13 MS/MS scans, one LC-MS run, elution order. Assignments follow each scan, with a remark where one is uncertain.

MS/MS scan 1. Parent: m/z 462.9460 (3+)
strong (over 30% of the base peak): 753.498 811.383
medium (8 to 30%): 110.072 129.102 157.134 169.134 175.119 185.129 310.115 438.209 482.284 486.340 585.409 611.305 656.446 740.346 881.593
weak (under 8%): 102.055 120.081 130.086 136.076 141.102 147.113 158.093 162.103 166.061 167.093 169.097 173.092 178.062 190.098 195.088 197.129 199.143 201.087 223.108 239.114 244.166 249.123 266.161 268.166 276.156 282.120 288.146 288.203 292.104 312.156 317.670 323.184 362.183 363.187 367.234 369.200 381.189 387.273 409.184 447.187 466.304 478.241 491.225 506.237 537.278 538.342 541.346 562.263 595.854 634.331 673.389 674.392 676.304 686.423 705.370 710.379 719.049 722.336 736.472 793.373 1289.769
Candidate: PVDGHKPAVVVLR - almost certain
Monoisotopic mass: 1385.8143 Da
Ion assignments: 110.072 is immonium H, 141.102 is internal PA-CO, 158.093 is y1-NH3+, 167.093 is internal GH-CO, 169.097 is internal PA, 169.134 is a2+, 175.119 is y1+, 195.088 is internal GH, 197.129 is b2+, 199.143 is internal VV, 266.161 is internal HK, 268.166 is internal PAV, 288.203 is y2+, 310.115 is internal DGH, 312.156 is b3+, 317.670 is b6++, 323.184 is internal GHK, 367.234 is internal PAVV, 387.273 is y3+, 409.184 is internal VDGH, 438.209 is internal DGHK, 466.304 is internal PAVVV, 478.241 is a5+, 486.340 is y4+, 506.237 is b5+, 538.342 is y10++, 585.409 is y5+, 595.854 is y11++, 634.331 is b6+, 656.446 is y6+, 736.472 is y7-NH3+, 753.498 is y7+, 881.593 is y8+, 1289.769 is y12+

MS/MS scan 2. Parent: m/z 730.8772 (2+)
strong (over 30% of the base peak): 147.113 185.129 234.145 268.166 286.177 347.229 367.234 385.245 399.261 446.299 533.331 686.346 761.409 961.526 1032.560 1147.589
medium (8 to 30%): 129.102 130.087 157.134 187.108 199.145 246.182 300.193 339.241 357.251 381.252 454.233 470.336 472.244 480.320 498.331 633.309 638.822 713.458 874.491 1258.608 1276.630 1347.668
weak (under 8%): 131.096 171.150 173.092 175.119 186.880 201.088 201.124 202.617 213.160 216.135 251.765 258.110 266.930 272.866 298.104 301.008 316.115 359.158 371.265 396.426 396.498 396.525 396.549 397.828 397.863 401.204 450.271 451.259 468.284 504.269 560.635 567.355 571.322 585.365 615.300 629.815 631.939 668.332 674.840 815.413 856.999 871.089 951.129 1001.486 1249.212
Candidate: IAEN(+0.98)ASIKEEEVK - almost certain
Monoisotopic mass: 1459.7406 Da
Ion assignments: 129.102 is y1-H2O+, 130.087 is y1-NH3+, 147.113 is y1+, 157.134 is a2+, 185.129 is b2+, 246.182 is y2+, 286.177 is a3+, 298.104 is internal AEN(+0.98)-H2O, 316.115 is internal AEN(+0.98), 504.269 is y4+, 615.300 is y5-H2O+, 629.815 is y11-H2O++, 633.309 is y5+, 638.822 is y11++, 761.409 is y6+, 874.491 is y7+, 961.526 is y8+, 1032.560 is y9+, 1147.589 is y10+, 1276.630 is y11+, 1347.668 is y12+

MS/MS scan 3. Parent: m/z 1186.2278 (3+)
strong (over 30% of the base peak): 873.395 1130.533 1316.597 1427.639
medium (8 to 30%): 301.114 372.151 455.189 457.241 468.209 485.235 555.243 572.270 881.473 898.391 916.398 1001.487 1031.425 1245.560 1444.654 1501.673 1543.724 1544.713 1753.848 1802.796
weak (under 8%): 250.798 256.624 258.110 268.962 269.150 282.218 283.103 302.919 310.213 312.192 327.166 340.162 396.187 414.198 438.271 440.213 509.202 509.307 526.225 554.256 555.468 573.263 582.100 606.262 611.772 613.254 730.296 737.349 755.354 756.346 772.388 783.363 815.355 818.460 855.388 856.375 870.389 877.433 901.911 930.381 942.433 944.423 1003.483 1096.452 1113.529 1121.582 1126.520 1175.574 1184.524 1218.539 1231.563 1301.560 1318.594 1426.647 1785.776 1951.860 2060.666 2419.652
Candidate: AEGNLSSLN(+0.98)GNGKEEAETPLVQADEKPQNDASEI via the M+1 peak - more likely than not; alternatively AEGNLSSLNGN(+0.98)GKEEAETPLVQADEKPQNDASEI via the M+1 peak - less likely
Ion assignments for the first candidate: 258.110 is b3+, 283.103 is internal EGN-H2O, 301.114 is internal EGN, 310.213 is internal PLV, 312.192 is internal TPL, 340.162 is internal PQN, 372.151 is b4+, 414.198 is internal EGNL, 438.271 is internal PLVQ, 455.189 is internal PQND, 457.241 is a5+, 468.209 is b5-NH3+, 485.235 is b5+, 509.307 is internal PLVQA, 526.225 is internal PQNDA, 554.256 is b6-H2O+, 555.243 is b6-NH3+, 572.270 is b6+, 613.254 is internal PQNDAS, 755.354 is b8-NH3+, 772.388 is b8+, 855.388 is y8-H2O+, 856.375 is y8-NH3+, 870.389 is b9-NH3+, 873.395 is y8+, 877.433 is y16++, 901.911 is b18++, 944.423 is b10+, 1001.487 is y9+, 1130.533 is y10+, 1245.560 is y11+, 1316.597 is y12+, 1426.647 is y13-H2O+, 1427.639 is y13-NH3+, 1444.654 is y13+, 1501.673 is b15+, 1543.724 is y14+, 1753.848 is y16+, 1785.776 is b18-NH3+, 1802.796 is b18+

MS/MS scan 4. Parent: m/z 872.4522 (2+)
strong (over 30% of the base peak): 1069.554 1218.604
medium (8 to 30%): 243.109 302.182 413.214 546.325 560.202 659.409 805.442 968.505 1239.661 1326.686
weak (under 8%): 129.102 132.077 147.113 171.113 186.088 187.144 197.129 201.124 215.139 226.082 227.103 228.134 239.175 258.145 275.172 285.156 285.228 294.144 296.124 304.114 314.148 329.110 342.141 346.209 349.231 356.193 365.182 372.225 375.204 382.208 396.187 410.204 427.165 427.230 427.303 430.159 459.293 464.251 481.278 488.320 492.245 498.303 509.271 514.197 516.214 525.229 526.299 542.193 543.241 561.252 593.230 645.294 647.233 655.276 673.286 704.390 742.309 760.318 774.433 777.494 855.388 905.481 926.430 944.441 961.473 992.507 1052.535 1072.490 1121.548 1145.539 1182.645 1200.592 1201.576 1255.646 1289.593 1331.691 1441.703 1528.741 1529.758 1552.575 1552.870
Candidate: ITSDSGITYTTDVLTR via the M+1 peak - highly likely
Monoisotopic mass: 1741.8734 Da
Ion assignments: 187.144 is a2+, 197.129 is b2-H2O+, 215.139 is b2+, 258.145 is internal SGI, 304.114 is internal TSD, 372.225 is y3-NH3+, 488.320 is y4+, 543.241 is b6-H2O+, 561.252 is b6+, 704.390 is y6+, 805.442 is y7+, 968.505 is y8+, 1052.535 is y9-NH3+, 1069.554 is y9+, 1182.645 is y10+, 1239.661 is y11+, 1326.686 is y12+, 1528.741 is y14+

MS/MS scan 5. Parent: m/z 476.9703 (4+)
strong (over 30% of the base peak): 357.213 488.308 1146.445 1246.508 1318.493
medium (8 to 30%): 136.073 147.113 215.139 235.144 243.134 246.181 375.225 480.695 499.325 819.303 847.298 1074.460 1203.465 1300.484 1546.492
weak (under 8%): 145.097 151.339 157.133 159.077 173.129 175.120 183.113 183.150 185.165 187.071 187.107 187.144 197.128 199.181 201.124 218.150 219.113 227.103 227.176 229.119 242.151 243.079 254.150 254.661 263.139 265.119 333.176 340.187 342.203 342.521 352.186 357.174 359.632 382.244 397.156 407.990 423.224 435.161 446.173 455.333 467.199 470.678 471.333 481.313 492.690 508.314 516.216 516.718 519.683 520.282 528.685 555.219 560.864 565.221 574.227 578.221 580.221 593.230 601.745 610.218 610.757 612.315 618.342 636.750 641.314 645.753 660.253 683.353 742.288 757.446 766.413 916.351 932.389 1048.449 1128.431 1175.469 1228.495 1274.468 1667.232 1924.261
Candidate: VYTAMNELADGDVLEVK + a calcium ion in place of two protons (+37.947 Da) (site open) - highly likely
Ion assignments: 136.073 is immonium Y, 147.113 is y1+, 159.077 is internal AD-CO, 187.071 is internal AD, 201.124 is internal EV-CO, 215.139 is internal LE-CO, 229.119 is internal EV, 235.144 is a2+, 243.134 is internal LE, 246.181 is y2+, 263.139 is b2+, 265.119 is internal YT, 342.203 is internal VLE, 357.174 is internal LADG, 357.213 is y3-H2O+, 375.225 is y3+, 467.199 is internal YTAM, 488.308 is y4+, 819.303 is a7+, 847.298 is b7+, 1128.431 is b10-H2O+, 1146.445 is b10+, 1175.469 is a11+, 1203.465 is b11+, 1300.484 is b12-H2O+, 1318.493 is b12+

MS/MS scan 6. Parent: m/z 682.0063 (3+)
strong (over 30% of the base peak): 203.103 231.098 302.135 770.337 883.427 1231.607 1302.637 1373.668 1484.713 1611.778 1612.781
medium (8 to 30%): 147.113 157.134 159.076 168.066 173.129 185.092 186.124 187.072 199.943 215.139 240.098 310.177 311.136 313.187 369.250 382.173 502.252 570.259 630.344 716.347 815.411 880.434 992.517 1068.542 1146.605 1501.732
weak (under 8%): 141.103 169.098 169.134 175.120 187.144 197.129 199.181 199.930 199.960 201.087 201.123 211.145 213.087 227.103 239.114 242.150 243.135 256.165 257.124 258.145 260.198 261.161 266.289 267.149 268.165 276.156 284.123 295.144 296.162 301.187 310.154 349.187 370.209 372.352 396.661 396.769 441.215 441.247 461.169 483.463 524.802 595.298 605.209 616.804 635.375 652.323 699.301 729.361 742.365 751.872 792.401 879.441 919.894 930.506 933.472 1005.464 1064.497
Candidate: TEALQQAAYK(+57.02)IAEEMYK - highly likely
Monoisotopic mass: 2042.9983 Da
Ion assignments: 147.113 is y1+, 201.087 is internal EA, 203.103 is a2+, 213.087 is b2-H2O+, 231.098 is b2+, 242.150 is internal LQ, 257.124 is internal QQ, 284.123 is b3-H2O+, 302.135 is b3+, 310.177 is y2+, 313.187 is internal ALQ, 349.187 is internal YK(+57.02), 370.209 is internal LQQ, 441.215 is y3+, 441.247 is internal ALQQ, 461.169 is internal AEEM, 570.259 is y4+, 699.301 is y5+, 729.361 is b13-NH3++, 742.365 is b7+, 770.337 is y6+, 815.411 is y13++, 883.427 is y7+, 1068.542 is y8+, 1231.607 is y9+, 1302.637 is y10+, 1373.668 is y11+, 1484.713 is y12-NH3+, 1501.732 is y12+, 1611.778 is y13-H2O+, 1612.781 is y13-NH3+

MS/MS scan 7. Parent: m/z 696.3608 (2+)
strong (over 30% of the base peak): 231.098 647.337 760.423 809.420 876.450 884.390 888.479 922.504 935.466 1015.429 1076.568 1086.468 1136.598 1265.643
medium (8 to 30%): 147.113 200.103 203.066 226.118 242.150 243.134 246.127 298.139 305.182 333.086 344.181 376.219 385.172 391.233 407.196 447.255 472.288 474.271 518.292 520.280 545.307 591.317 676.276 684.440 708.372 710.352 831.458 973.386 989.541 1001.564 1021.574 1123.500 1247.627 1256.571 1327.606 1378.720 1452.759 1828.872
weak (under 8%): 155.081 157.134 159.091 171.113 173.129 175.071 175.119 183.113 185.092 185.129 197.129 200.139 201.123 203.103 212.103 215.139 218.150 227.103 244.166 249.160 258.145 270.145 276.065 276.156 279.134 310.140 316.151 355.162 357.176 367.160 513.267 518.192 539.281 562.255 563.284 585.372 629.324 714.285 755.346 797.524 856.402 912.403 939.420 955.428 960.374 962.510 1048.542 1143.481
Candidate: N(+0.98)SLSLDGIAIMEK - highly likely
Monoisotopic mass: 1390.7014 Da
Ion assignments: 147.113 is y1+, 175.071 is a2+, 203.066 is b2+, 258.145 is y2-H2O+, 276.156 is y2+, 298.139 is b3-H2O+, 316.151 is b3+, 385.172 is b4-H2O+, 407.196 is y3+, 520.280 is y4+, 591.317 is y5+, 876.450 is y8+, 989.541 is y9+, 1076.568 is y10+

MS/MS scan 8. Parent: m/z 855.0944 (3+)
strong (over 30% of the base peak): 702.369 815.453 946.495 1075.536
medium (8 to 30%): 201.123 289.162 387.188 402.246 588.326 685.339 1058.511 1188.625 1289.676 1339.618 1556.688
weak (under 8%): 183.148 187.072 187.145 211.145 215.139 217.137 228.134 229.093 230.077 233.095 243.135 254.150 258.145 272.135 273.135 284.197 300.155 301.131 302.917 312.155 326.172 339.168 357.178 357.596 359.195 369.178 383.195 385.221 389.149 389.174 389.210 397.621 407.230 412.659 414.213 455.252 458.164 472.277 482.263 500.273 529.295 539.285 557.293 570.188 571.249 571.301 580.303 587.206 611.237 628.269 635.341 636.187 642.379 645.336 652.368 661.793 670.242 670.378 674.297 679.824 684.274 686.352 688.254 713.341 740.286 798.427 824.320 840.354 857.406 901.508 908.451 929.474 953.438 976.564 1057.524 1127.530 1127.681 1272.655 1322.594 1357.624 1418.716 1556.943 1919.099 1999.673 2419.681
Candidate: SLGEIGINNNDETIEM(+15.99)INWINR via the M+2 peak - highly likely
Monoisotopic mass: 2560.2228 Da
Ion assignments: 187.072 is internal GE, 187.145 is internal TI-CO, 201.123 is b2+, 215.139 is internal TI, 228.134 is internal IN, 229.093 is internal NN, 230.077 is internal ND, 243.135 is internal EI, 258.145 is b3+, 272.135 is y2-NH3+, 273.135 is internal NW-CO, 284.197 is internal IGI, 289.162 is y2+, 300.155 is internal LGE, 301.131 is internal NW, 357.178 is internal GEIG, 359.195 is a4+, 369.178 is b4-H2O+, 385.221 is y3-NH3+, 387.188 is b4+, 402.246 is y3+, 414.213 is internal INW, 458.164 is internal NNND, 472.277 is a5+, 482.263 is b5-H2O+, 500.273 is b5+, 529.295 is a6+, 539.285 is b6-H2O+, 557.293 is b6+, 571.301 is y4-NH3+, 588.326 is y4+, 642.379 is a7+, 652.368 is b7-H2O+, 670.378 is b7+, 685.339 is y5-NH3+, 702.369 is y5+, 798.427 is y6-NH3+, 815.453 is y6+, 1127.530 is b11+, 1339.618 is b13-H2O+, 1357.624 is b13+

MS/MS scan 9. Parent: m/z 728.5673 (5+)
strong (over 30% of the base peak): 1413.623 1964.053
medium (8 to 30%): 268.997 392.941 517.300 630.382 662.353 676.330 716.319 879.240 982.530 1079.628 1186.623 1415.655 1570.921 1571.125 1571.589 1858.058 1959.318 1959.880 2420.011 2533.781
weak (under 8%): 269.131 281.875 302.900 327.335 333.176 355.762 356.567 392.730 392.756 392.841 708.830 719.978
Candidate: EAADAYHHAHTLNPEQGLFVLHEANELLALGEK via the M+1 peak - about even
Ion assignments: 333.176 is y3+, 517.300 is y5+, 630.382 is y6+, 662.353 is y12++, 716.319 is b13++, 982.530 is y18-NH3++, 1186.623 is y11+, 1413.623 is b13-H2O+, 1964.053 is y18-NH3+

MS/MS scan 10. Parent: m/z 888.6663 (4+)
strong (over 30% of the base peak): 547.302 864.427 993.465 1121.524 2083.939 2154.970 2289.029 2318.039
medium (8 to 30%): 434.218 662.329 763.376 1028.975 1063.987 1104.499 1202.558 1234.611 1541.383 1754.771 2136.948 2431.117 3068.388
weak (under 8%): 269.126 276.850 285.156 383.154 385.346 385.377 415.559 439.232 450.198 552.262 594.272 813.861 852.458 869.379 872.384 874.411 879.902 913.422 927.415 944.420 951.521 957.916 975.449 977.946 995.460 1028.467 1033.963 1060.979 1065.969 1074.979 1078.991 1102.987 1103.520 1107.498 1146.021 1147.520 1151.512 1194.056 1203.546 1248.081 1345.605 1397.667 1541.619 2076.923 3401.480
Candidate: GLNQASTNASNGVNFIQVTEAYLQETTDIMQR with a calcium ion in place of two protons (+37.947 Da) (unlocalised) - about even
Ion assignments: 285.156 is b3+, 434.218 is y3+, 547.302 is y4+, 552.262 is y9-H2O++, 662.329 is y5+, 763.376 is y6+, 864.427 is y7+, 874.411 is y31++++, 927.415 is b10-NH3+, 975.449 is y8-H2O+, 993.465 is y8+, 1103.520 is y9-H2O+, 1104.499 is y9-NH3+, 1121.524 is y9+, 1234.611 is y10+, 1397.667 is y11+, 2083.939 is b20+, 2136.948 is b21-H2O+, 2154.970 is b21+, 2318.039 is b22+, 2431.117 is b23+, 3068.388 is y27+

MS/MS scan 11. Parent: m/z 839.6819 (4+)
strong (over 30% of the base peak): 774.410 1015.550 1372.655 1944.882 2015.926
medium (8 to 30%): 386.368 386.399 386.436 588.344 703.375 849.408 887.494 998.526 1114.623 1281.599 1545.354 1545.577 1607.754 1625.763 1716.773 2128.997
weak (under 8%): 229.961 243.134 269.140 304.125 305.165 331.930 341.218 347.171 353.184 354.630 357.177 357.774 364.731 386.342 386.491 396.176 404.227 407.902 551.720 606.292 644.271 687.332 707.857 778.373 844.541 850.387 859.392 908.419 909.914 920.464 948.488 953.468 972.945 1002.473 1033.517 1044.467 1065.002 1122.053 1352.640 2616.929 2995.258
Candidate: VVNAVGSHHNDIEPSC(+57.02)VEALLVQIADAISAAR - highly likely
Monoisotopic mass: 3354.6990 Da
Ion assignments: 243.134 is internal IE, 341.218 is internal LVQ, 404.227 is y4+, 588.344 is y6+, 644.271 is internal PSC(+57.02)VEA, 703.375 is y7+, 774.410 is y8+, 850.387 is b16-NH3++, 887.494 is y9+, 908.419 is b17++, 972.945 is b18++, 998.526 is y10-NH3+, 1015.550 is y10+, 1065.002 is b20++, 1114.623 is y11+, 1372.655 is b13+, 1716.773 is b16+, 1944.882 is b18+, 2015.926 is b19+, 2128.997 is b20+

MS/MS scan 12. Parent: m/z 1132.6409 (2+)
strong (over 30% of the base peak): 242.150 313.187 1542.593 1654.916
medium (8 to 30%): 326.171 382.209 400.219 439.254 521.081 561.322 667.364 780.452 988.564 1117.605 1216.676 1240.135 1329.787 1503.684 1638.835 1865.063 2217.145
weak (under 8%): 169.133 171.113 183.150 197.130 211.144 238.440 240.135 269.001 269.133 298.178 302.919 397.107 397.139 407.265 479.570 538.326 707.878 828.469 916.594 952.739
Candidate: (+43.01)-VVASPLPVEIVELNTVESVVK - about even
Ion assignments: 169.133 is internal PV-CO, 171.113 is internal VA, 183.150 is internal PL-CO, 197.130 is internal PV, 211.144 is internal PL, 242.150 is b2+, 298.178 is internal SPL, 313.187 is b3+, 326.171 is internal PVE, 382.209 is b4-H2O+, 400.219 is b4+, 407.265 is internal PLPV, 439.254 is internal LPVE, 538.326 is internal PVEIV, 561.322 is y5+, 667.364 is internal PVEIVE, 988.564 is y9+, 1117.605 is y10+, 1216.676 is y11+, 1654.916 is y15+, 1865.063 is y17+

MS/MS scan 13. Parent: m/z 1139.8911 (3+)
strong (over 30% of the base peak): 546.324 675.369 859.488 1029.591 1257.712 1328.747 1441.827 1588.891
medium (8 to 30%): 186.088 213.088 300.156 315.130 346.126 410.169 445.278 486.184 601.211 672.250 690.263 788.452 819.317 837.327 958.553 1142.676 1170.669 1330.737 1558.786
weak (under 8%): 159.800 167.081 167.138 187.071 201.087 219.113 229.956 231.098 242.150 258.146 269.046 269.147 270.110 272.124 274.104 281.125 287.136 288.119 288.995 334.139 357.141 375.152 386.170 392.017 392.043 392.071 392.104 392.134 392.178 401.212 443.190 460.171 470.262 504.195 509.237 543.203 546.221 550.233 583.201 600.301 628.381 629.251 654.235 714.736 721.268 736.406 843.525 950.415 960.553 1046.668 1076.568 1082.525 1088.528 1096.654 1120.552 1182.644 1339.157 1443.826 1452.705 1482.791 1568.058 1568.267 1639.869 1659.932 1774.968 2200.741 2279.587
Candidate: (+43.01)-AAEAGADILDTAISSMSMGTSHSPTETIVEILR - less likely
Ion assignments: 186.088 is b2+, 287.136 is a3+, 315.130 is b3+, 386.170 is b4+, 443.190 is b5+, 629.251 is b7+, 843.525 is y7+, 1170.669 is y10+, 1257.712 is y11+, 1452.705 is y27++, 1639.869 is y15+

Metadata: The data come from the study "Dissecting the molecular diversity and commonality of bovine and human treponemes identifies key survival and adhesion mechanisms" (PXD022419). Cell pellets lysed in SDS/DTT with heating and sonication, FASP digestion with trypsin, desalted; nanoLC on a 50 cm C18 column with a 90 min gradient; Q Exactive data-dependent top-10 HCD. The sample: organism: Treponema phagedenis; material: cell pellet. Cleavage enzyme: trypsin. Spectra from Q Exactive.